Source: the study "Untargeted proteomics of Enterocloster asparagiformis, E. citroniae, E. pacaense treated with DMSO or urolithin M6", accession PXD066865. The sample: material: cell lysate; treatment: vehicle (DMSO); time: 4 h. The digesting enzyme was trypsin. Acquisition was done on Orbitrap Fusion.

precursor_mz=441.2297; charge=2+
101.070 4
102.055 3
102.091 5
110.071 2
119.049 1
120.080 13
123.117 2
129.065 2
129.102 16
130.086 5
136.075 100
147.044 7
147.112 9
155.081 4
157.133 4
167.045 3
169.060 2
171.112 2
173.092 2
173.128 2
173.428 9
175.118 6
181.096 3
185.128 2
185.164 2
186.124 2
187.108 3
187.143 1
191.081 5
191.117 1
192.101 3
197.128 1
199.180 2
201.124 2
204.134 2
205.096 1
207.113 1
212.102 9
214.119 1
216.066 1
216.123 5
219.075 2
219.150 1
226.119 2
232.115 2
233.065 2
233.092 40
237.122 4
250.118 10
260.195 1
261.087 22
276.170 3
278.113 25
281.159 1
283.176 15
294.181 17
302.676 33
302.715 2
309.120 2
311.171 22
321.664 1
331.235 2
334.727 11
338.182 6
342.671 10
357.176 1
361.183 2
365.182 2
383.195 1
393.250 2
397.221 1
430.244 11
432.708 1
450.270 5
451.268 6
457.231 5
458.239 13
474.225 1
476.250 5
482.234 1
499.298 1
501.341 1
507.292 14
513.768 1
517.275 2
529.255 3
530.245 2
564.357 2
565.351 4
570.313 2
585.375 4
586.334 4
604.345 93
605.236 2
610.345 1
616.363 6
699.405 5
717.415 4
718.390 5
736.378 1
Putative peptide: YNPGGVFK [secure]
Modified residues: none
Chemical formula: C42H60N10O11
Calculated mass: 880.4443 Da
Bond coverage: 7 of 7
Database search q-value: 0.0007
Residues the ladder does not order: none
Identified fragments:
120.080	imm. F
129.102	y(1)-H2O
130.086	y(1)-NH3
136.075	imm. Y
147.112	y(1)
155.081	internal PG
212.102	internal NP
214.119	internal GGV
250.118	a(2)
261.087	b(2)-NH3
276.170	y(2)-H2O
278.113	b(2)
294.181	y(2)
302.676	y(6)²⁺
311.171	internal PGGV
393.250	y(3)
450.270	y(4)
458.239	internal PGGVF
507.292	y(5)
604.345	y(6)
718.390	y(7)